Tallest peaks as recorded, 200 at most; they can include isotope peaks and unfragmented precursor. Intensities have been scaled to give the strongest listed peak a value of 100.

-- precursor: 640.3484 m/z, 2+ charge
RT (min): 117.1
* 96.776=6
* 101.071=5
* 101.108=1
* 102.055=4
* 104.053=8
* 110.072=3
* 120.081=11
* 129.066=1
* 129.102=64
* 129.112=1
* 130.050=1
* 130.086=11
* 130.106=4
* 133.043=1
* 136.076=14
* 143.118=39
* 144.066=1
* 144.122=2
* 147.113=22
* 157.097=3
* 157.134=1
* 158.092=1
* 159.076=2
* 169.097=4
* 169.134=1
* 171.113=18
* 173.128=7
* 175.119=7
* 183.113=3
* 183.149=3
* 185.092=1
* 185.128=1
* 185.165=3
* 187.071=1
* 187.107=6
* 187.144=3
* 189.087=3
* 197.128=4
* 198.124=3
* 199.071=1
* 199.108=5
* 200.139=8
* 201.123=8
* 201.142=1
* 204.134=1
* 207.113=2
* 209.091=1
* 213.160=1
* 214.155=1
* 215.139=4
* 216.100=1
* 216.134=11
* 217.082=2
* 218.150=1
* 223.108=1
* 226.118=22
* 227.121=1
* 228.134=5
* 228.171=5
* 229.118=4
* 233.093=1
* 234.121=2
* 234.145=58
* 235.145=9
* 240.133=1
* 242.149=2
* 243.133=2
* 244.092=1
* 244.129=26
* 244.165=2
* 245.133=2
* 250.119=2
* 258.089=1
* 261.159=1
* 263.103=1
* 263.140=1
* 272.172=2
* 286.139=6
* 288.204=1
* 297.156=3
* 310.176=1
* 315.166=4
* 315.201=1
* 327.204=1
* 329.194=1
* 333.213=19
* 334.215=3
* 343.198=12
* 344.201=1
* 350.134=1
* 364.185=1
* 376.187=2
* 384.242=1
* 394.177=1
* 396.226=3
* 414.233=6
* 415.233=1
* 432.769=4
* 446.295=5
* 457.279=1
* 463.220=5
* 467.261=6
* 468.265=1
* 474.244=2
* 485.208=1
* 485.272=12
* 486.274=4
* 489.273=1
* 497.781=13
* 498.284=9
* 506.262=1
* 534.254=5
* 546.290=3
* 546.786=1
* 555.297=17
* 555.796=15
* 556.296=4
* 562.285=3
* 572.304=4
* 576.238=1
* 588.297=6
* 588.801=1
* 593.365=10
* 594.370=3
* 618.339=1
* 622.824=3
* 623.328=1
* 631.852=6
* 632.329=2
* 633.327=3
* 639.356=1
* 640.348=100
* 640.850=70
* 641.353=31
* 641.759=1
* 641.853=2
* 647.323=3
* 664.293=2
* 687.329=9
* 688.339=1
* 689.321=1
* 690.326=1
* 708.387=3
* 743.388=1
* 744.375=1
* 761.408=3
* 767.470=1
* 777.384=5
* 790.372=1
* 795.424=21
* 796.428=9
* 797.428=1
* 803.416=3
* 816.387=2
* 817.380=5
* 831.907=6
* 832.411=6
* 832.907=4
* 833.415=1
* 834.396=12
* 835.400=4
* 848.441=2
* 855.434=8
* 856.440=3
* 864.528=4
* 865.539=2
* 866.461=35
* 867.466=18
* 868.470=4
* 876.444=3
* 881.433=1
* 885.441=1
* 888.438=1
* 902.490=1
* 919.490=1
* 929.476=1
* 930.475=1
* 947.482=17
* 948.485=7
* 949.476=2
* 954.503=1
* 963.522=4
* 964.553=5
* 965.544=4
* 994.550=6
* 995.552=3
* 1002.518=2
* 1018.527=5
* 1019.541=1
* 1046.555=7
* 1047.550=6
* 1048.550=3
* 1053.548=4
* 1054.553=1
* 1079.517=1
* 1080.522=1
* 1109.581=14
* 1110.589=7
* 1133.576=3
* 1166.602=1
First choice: GIDKASDFLVSK (99%)
Mods: none
Molecular formula: C57H94N14O19
Theoretical neutral mass: 1278.6820 Da
Stretches of unproven order: G1-I2
Ion assignments:
- 101.108: imm K
- 120.081: imm F
- 129.102: y1-H2O
- 130.086: y1-NH3
- 143.118: a2
- 144.122: a2 isotope
- 147.113: y1
- 159.076: internal-AS
- 169.097: internal-VS-H2O
- 171.113: b2
- 185.165: internal-LV-CO
- 187.107: internal-VS
- 200.139: internal-KA
- 201.123: internal-ID-CO
- 201.142: internal-KA isotope
- 213.160: internal-LV
- 216.134: y2-H2O
- 229.118: internal-ID
- 234.145: y2
- 235.145: y2 isotope
- 244.129: internal-DK
- 245.133: internal-DK isotope
- 261.159: internal-FL
- 263.103: internal-DF
- 286.139: b3
- 315.166: internal-DKA
- 315.201: y3-H2O
- 333.213: y3
- 334.215: y3 isotope
- 350.134: internal-SDF
- 376.187: internal-DFL
- 396.226: b4-H2O
- 414.233: b4
- 415.233: b4 isotope
- 446.295: y4
- 457.279: a5
- 463.220: internal-SDFL
- 467.261: b5-H2O
- 468.265: b5-H2O isotope
- 474.244: b9++
- 485.272: b5
- 486.274: b5 isotope
- 489.273: y9-NH3++
- 497.781: y9++
- 498.284: y9++ isotope
- 546.290: y10-H2O++
- 555.297: y10++
- 555.796: y10++ isotope
- 556.296: y10++ 2nd isotope
- 572.304: b6
- 593.365: y5
- 594.370: y5 isotope
- 640.348: precursor++
- 640.850: precursor++ isotope
- 641.353: precursor++ 2nd isotope
- 641.853: precursor++ 3rd isotope
- 687.329: b7
- 708.387: y6
- 795.424: y7
- 796.428: y7 isotope
- 797.428: y7 2nd isotope
- 816.387: b8-H2O
- 834.396: b8
- 835.400: b8 isotope
- 866.461: y8
- 867.466: y8 isotope
- 868.470: y8 2nd isotope
- 919.490: a9
- 929.476: b9-H2O
- 930.475: b9-H2O isotope
- 947.482: b9
- 948.485: b9 isotope
- 994.550: y9
- 995.552: y9 isotope
- 1046.555: b10
- 1047.550: b10 isotope
- 1048.550: b10 2nd isotope
- 1109.581: y10
- 1110.589: y10 isotope
- 1133.576: b11

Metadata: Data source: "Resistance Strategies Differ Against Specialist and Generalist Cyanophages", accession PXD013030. The digesting enzyme was trypsin. For these measurements the instrument was Q Exactive and fragmentation was done by HCD.